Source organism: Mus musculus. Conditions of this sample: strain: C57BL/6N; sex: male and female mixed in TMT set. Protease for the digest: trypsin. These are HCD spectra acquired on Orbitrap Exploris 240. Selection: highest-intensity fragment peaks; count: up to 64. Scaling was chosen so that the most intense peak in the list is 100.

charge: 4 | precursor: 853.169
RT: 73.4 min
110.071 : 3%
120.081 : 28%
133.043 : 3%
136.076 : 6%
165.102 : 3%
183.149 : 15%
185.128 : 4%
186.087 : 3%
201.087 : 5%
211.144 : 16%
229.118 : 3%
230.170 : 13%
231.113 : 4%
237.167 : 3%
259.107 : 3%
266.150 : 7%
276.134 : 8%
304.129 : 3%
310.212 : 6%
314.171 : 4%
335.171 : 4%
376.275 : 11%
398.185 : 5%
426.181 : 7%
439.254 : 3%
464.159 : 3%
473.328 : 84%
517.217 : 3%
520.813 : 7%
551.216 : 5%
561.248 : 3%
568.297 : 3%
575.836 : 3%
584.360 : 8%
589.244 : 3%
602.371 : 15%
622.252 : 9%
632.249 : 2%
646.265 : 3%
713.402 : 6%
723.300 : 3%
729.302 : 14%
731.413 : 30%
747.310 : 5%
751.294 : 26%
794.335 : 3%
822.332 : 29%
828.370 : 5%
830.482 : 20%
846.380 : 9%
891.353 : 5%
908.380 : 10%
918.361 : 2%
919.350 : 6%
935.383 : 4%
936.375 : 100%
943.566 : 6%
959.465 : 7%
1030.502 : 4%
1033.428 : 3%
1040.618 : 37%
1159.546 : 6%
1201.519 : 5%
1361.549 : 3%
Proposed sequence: no reliable match
Precursor neutral mass: 3408.647 Da